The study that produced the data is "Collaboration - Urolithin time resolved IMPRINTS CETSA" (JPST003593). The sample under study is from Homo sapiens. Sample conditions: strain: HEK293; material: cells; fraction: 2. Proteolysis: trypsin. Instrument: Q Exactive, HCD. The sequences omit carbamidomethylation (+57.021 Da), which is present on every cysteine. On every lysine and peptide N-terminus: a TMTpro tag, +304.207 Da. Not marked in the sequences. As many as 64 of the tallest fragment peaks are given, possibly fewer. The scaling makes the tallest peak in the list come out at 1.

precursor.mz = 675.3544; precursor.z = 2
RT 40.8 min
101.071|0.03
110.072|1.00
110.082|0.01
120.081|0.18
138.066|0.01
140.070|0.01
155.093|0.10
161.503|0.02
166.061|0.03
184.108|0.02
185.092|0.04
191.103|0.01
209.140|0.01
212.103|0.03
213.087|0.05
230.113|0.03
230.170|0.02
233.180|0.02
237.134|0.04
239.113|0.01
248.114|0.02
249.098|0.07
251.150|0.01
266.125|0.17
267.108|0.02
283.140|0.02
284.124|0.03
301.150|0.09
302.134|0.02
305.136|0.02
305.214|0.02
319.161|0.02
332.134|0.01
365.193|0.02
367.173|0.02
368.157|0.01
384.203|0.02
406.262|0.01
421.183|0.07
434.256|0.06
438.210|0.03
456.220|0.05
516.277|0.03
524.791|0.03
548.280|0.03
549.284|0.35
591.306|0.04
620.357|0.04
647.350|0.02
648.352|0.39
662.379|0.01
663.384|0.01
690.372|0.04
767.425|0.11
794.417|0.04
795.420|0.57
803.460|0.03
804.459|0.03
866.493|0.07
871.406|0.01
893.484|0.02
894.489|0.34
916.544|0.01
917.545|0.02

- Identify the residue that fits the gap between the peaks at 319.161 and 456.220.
  Spacing 137.059 -> histidine (H), residue mass 137.059.

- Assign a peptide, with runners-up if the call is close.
  EDVFVHQTA (0.99)

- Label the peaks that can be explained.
  H immonium (110.072) | b4 (795.420) | b3 (648.352) | b2 (549.284) | b5 (894.489) | F immonium (120.081) | internal HQ (266.125) | a4 (767.425) | y3-18 (301.150) | a5 (866.493) | b1 (434.256) | y4 (456.220) | internal VH (237.134) | a3 (620.357) | internal QT-18 (212.103) | Q immonium (101.071) | b6^2 (516.277) | y4-18 (438.210) | internal QT (230.113) | internal VHQ (365.193) | intact tag (305.214) | internal HQT (367.173) | internal FVH (384.203) | y3-17 (302.134) | y3 (319.161) | internal VH-28 (209.140) | y2 (191.103) | a1 (406.262)

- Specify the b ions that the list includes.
  b1, b2, b3, b4, b5 and b6.

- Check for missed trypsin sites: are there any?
  Zero.

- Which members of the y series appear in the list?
  y2, y3 and y4.

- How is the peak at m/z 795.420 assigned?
  m/z 795.420 corresponds to b4, i.e. the first 4 residues (EDVF), charge 1+.